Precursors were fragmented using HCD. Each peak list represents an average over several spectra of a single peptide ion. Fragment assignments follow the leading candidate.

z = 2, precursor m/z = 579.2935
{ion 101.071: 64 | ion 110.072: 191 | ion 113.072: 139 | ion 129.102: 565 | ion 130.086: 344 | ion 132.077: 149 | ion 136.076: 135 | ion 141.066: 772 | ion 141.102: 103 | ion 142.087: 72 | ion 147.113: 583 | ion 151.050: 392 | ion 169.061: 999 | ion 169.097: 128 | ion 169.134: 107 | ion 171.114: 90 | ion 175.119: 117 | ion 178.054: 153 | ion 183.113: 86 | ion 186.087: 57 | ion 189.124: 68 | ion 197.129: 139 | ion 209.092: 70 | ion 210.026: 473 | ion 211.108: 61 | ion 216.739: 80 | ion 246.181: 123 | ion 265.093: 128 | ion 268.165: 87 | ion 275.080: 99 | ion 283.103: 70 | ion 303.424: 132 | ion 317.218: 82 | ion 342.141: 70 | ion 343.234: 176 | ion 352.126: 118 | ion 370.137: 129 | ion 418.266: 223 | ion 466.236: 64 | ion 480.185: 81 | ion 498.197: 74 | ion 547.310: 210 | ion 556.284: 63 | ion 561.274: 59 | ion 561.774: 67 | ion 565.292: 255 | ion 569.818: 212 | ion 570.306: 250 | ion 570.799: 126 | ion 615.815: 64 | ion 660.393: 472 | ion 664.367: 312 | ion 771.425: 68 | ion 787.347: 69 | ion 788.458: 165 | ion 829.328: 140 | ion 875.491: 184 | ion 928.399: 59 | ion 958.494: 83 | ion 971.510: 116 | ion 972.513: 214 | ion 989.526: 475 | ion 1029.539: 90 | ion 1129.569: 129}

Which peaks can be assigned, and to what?
147.11 is y1+, 246.18 is y2+, 317.22 is y3+, 418.27 is y4+, 547.31 is y5+, 660.39 is y6+, 498.20 is b5+, 129.10 is y1-H2O+, 130.09 is y1-NH3+, 771.43 is y7-H2O+, 480.19 is b5-H2O+, 110.07 is H immonium

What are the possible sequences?
GSHSELETAVK - confident, 99%

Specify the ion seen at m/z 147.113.
The ion observed at m/z 147.113 is y1+. It represents the last residue (K), charge 1+.